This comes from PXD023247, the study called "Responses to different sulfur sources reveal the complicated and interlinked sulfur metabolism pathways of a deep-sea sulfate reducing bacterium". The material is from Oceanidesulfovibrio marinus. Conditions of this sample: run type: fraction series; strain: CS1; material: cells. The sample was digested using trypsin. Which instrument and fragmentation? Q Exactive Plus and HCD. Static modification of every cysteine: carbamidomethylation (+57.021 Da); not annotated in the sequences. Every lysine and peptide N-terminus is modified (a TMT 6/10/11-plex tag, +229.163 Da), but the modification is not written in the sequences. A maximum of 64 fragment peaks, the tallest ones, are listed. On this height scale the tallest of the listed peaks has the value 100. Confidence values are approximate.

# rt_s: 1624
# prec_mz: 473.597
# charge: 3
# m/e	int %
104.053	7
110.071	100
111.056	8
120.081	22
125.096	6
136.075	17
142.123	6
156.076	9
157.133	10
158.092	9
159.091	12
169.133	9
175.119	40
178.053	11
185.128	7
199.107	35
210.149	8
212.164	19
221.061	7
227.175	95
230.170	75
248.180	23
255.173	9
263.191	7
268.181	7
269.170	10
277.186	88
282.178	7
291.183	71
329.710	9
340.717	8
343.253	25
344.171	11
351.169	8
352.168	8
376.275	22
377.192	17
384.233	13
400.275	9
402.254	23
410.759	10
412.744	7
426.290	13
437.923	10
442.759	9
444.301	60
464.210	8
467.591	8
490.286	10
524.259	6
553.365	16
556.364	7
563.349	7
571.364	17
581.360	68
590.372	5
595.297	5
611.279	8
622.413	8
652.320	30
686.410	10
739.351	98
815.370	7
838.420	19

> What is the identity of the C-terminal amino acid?
Arginine (R).

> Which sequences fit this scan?
LTHVSGAYWR - 0.99

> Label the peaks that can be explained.
110.071 H immonium
136.075 Y immonium
158.092 y1-NH3
159.091 W immonium
175.119 y1
230.170 cleaved tag
282.178 b3-H2O^2
291.183 b3^2
340.717 b4^2
343.253 b1
344.171 y2-NH3
384.233 b5^2
412.744 b6^2
426.290 b2-H2O
444.301 b2
467.591 prec-H2O^3
524.259 y3
553.365 a3
563.349 b3-H2O
581.360 b3
595.297 y4
652.320 y5
739.351 y6
838.420 y7

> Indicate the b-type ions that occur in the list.
b1, b2, b3, b4, b5 and b6.

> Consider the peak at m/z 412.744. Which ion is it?
At m/z 412.744: b6^2, corresponding to the first 6 residues (LTHVSG), charge 2+.